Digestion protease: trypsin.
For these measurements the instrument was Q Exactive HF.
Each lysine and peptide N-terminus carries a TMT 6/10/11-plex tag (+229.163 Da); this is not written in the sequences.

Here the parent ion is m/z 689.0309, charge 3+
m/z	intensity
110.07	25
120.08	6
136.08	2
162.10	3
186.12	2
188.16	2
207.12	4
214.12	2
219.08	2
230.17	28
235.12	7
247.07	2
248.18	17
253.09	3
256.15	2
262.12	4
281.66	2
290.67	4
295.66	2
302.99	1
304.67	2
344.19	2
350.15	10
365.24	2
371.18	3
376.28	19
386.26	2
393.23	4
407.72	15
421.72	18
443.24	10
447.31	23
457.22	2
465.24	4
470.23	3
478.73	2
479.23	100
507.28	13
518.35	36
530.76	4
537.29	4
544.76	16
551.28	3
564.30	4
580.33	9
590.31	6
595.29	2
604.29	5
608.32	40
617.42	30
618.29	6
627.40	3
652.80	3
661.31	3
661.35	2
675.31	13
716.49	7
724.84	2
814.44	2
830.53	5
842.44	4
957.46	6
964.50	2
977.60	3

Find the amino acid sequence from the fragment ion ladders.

With a charge of 3+, the precursor at m/z 689.0309 amounts to 2064.071 Da as a neutral molecule.

y series, read from the C-terminus, starting from water plus a proton (19.018):
y1 376.28: +357.26 = K(+229.16)
y2 447.31: +71.03 = A
y3 518.35: +71.04 = A
y4 617.42: +99.07 = V
y5 716.49: +99.07 = V
y6 830.53: +114.04 = N
y7 977.60: +147.07 = F
What remains between the final y ion and the whole peptide (MH+)? 1087.48 = an unread stretch

The b series goes from the N-terminus, and its starting value is a proton (1.007):
b1 393.23: +392.22 = Y with the terminal +229.16
b2 507.28: +114.05 = N
b3 608.32: +101.04 = T
b5 842.44: +234.12 = a gap that could be A + Y, or F + S, or H + P
b6 957.46: +115.02 = D

Given the precursor mass, the b ion at 957.46 and the y ion at 977.60 break bonds that are 131.03 apart: M

So far the sequence reads YNT(234.12 Da)DMFNVVAAK, with masses in place of the unread parts.

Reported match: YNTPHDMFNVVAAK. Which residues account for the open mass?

234.12 = PH (calculated 234.112)
The peptide's calculated mass is 2064.087 Da.

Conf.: high
Fragment matches:
- 479.23: b(6)++
- 608.32: b(3)
- 518.35: y(3)
- 617.42: y(4)
- 230.17: whole tag
- 110.07: imm. H
- 447.31: y(2)
- 376.28: y(1)
- 421.72: b(5)++
- 544.76: b(7)++
- 507.28: b(2)
- 675.31: b(9)++
- 350.15: internal-PHD
- 580.33: a(3)
- 235.12: internal-PH
- 716.49: y(5)
- 590.31: b(3)-H2O
- 618.29: b(8)++
- 957.46: b(6)
- 120.08: imm. F
- 830.53: y(6)
- 207.12: internal-PH-CO
- 262.12: internal-FN
- 842.44: b(5)
- 393.23: b(1)
- 470.23: b(6)-H2O++
- 253.09: internal-HD
- 977.60: y(7)
- 136.08: imm. Y
- 186.12: internal-NV-CO
- 365.24: a(1)
- 247.07: internal-DM
- 214.12: internal-NV
- 219.08: internal-DM-CO
- 814.44: a(5)
- 724.84: b(10)++